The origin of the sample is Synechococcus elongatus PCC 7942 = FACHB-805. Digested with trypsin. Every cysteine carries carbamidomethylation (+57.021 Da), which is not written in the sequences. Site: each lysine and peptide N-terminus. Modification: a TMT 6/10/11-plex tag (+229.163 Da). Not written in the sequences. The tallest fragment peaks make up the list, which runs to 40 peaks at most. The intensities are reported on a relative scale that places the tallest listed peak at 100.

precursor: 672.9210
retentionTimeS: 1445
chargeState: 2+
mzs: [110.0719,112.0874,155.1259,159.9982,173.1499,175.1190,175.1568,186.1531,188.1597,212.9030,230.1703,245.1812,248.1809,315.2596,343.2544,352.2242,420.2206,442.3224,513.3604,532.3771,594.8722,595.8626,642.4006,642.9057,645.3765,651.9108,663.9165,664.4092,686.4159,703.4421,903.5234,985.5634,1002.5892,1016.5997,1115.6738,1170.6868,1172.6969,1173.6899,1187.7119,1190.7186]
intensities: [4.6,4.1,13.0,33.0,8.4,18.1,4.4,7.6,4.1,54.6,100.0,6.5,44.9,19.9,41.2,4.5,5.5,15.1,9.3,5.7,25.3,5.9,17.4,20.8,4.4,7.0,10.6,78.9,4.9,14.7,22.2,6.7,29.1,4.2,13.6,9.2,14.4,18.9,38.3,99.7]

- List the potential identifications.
  LVAEGNKR (prob. 0.99)

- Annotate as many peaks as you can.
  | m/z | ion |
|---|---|
| 175.1190 | y1 |
| 532.3771 | y2 |
| 703.4421 | y4 |
| 352.2242 | y4^2 |
| 903.5234 | y6 |
| 1002.5892 | y7 |
| 343.2544 | b1 |
| 442.3224 | b2 |
| 513.3604 | b3 |
| 642.4006 | b4 |
| 686.4159 | y4-NH3 |
| 985.5634 | y7-NH3 |
| 315.2596 | a1 |
| 663.9165 | precursor-H2O^2 |
| 664.4092 | precursor-NH3^2 |
| 112.0874 | immonium R-NH3 |
| 230.1703 | tag ion |

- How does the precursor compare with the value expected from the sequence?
  The error is -1.2 ppm, given a calculated m/z of 672.9218.

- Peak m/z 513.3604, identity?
  The peak at m/z 513.3604 is assigned to b3, which represents the first 3 residues (LVA), charge 1+.

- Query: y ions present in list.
  y1, y2, y4, y6 and y7.